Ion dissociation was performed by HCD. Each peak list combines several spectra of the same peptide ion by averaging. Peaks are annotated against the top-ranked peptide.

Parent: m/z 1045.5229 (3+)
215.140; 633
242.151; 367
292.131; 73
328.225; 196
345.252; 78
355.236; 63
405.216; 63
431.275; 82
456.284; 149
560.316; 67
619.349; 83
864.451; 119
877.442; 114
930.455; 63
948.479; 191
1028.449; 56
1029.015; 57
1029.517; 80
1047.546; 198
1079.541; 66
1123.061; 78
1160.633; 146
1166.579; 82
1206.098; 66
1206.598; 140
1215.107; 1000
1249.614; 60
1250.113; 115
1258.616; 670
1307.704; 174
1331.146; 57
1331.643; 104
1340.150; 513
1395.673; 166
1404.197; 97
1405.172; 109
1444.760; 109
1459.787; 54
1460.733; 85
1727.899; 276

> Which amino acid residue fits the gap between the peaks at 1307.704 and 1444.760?
Gap of 137.056 observed, consistent with residue mass 137.059 for histidine (H).

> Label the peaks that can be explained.
431.275 (y4) | 560.316 (y5 +E) | 877.442 (y8 +STE) | 948.479 (y9 +A) | 1047.546 (y10 +V) | 1160.633 (y11 +I) | 1307.704 (y12 +F) | 1444.760 (y13 +H) | 1727.899 (y15 +PW) | 864.451 (y15++) | 1029.015 (y18++ +NSQ) | 1079.541 (y19++ +T) | 1123.061 (y20++ +S) | 1166.579 (y21++ +S) | 1215.107 (y22++ +P) | 1258.616 (y23++ +S) | 1340.150 (y24++ +Y) | 1460.733 (y26++ +LQ) | 215.140 (b2 +TL) | 328.225 (b3 +L) | 456.284 (b4 +Q) | 619.349 (b5 +Y) | 1206.098 (y22-H2O++) | 1206.598 (y22-NH3++) | 1249.614 (y23-H2O++) | 1250.113 (y23-NH3++) | 1331.146 (y24-H2O++) | 1331.643 (y24-NH3++) | 1395.673 (y25-NH3++) | 242.151 (internal-LQ) | 292.131 (internal-QY) | 355.236 (internal-LLQ) | 405.216 (internal-LQY) | 1029.517 (y18++ 13C)

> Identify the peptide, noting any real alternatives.
TLLQYSPSSTNSQPWHFIVASTEEGKAR (very high, 99%)